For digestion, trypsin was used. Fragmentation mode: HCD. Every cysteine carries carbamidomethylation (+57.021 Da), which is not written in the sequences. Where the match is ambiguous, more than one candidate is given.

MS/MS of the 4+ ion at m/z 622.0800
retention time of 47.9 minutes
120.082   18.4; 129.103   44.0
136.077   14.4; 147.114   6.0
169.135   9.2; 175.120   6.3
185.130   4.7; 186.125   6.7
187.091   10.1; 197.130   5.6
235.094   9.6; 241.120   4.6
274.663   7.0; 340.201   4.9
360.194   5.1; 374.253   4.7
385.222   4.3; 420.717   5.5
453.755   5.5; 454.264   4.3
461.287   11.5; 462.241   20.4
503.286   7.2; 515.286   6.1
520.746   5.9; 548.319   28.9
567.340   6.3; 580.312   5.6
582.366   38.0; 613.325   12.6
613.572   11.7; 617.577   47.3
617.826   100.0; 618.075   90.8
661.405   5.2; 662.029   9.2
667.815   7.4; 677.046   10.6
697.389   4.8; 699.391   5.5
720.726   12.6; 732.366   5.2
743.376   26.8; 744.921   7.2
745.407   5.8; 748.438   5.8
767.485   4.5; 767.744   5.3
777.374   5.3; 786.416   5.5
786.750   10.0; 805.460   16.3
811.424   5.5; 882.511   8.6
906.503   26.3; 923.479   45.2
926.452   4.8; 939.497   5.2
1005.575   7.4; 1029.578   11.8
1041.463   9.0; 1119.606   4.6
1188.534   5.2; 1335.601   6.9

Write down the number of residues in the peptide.
Residue count: 23.

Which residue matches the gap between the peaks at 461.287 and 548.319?
That is a gap of 87.032, so it matches serine (S) (residue mass 87.032).

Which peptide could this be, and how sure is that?
QGSTQGRLDDFFKVTGSLSSAKR - 99%

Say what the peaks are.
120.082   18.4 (imm(F)); 129.103   44.0 (none)
136.077   14.4 (none); 147.114   6.0 (none)
169.135   9.2 (none); 175.120   6.3 (y1)
185.130   4.7 (none); 186.125   6.7 (none)
187.091   10.1 (none); 197.130   5.6 (none)
235.094   9.6 (none); 241.120   4.6 (none)
274.663   7.0 (y5^2); 340.201   4.9 (none)
360.194   5.1 (none); 374.253   4.7 (y3)
385.222   4.3 (internal RLD); 420.717   5.5 (none)
453.755   5.5 (y9^2); 454.264   4.3 (none)
461.287   11.5 (y4); 462.241   20.4 (none)
503.286   7.2 (y10^2); 515.286   6.1 (none)
520.746   5.9 (b10-18^2); 548.319   28.9 (y5)
567.340   6.3 (y11^2); 580.312   5.6 (none)
582.366   38.0 (none); 613.325   12.6 (none)
613.572   11.7 (none); 617.577   47.3 (precursor-18^4)
617.826   100.0 (precursor-17^4); 618.075   90.8 (precursor-17^4 iso1)
661.405   5.2 (y6); 662.029   9.2 (y18^3)
667.815   7.4 (b12-18^2); 677.046   10.6 (none)
697.389   4.8 (none); 699.391   5.5 (none)
720.726   12.6 (none); 732.366   5.2 (none)
743.376   26.8 (none); 744.921   7.2 (none)
745.407   5.8 (none); 748.438   5.8 (y7)
767.485   4.5 (none); 767.744   5.3 (none)
777.374   5.3 (none); 786.416   5.5 (y22^3)
786.750   10.0 (y22^3 iso1); 805.460   16.3 (y8)
811.424   5.5 (none); 882.511   8.6 (none)
906.503   26.3 (y9); 923.479   45.2 (none)
926.452   4.8 (none); 939.497   5.2 (none)
1005.575   7.4 (y10); 1029.578   11.8 (none)
1041.463   9.0 (b10-17); 1119.606   4.6 (none)
1188.534   5.2 (b11-17); 1335.601   6.9 (b12-17)

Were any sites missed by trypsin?
3 missed: after R7, K13 and K22.

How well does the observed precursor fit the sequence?
That is an error of +7.6 ppm, since the calculated m/z is 622.0753.

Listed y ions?
y1, y3, y4, y5, y6, y7, y8, y9, y10, y11, y18 and y22.